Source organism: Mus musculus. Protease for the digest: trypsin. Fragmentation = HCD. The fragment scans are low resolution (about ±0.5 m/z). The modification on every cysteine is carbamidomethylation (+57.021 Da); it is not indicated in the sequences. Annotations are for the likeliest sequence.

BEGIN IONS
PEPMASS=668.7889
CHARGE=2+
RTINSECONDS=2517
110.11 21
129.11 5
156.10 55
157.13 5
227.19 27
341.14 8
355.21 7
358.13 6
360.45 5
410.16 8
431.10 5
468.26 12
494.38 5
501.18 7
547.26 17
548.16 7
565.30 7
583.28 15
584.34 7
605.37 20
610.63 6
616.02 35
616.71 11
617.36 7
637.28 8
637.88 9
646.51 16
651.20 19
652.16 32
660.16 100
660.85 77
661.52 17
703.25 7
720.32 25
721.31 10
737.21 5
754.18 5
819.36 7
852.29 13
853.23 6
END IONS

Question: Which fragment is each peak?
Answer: y1 +H = 156.10, y2 +A = 227.19, y3 +Q = 355.21, y4 +L = 468.26, y5 +D = 583.28, y6 +H = 720.32, y7 +V = 819.36, y7 2+ = 410.16, y9 2+ +NC = 547.26, b3 +QDN = 358.13, b5 +CV = 617.36, b6 +H = 754.18, y5-H2O = 565.30, y6-NH3 = 703.25, b3-NH3 = 341.14, b4-NH3 = 501.18, b6-NH3 = 737.21, b7-NH3 = 852.29, parent-H2O 2+ = 660.16, Imm-H = 110.11, y5 isotope = 584.34, y6 isotope = 721.31, b7-NH3 isotope = 853.23

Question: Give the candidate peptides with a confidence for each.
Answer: QDNCVHDLQAH (confidence 99%)